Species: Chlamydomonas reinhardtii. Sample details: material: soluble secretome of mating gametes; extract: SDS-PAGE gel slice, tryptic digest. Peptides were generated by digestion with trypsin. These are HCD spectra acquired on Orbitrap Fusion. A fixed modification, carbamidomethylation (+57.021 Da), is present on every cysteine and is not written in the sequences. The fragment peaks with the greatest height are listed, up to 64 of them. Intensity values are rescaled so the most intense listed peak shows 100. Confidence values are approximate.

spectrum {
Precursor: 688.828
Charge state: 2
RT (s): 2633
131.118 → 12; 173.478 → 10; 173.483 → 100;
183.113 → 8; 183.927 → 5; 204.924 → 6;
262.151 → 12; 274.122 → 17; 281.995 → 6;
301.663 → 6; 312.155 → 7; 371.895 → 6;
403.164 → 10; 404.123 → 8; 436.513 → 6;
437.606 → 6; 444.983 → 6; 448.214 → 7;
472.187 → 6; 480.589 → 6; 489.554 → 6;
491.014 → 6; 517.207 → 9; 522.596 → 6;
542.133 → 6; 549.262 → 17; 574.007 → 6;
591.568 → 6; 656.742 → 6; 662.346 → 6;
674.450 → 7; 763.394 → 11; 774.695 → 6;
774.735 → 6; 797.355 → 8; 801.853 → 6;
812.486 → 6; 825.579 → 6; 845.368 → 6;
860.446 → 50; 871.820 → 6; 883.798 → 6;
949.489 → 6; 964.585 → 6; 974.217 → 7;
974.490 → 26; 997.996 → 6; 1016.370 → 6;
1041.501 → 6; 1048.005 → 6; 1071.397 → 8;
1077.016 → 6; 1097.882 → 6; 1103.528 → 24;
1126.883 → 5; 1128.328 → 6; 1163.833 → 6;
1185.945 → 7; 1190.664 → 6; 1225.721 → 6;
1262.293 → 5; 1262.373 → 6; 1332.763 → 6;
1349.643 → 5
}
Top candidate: LCENPTLTGESR (0.99)
Mods: only the fixed ones | Chemical formula: C55H93N17O22S | Calculated monoisotopic mass: 1375.6402 Da | Explained intensity: 32% | Bond coverage: 8 of 11 | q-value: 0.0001 | Protein match: Thylakoid lumenal 17.4 kDa protein, chloroplastic (CHLRE_09g404000v5, A0A2K3DCL9) | Precursor neutral mass: 1375.641 Da
Annotation: 262.15: y2+, 274.12: b2+, 403.16: b3+, 404.12: int CEN, 448.21: y4+, 517.21: b4+, 549.26: y5+, 662.35: y6+, 763.39: y7+, 860.45: y8+, 974.49: y9+, 1103.53: y10+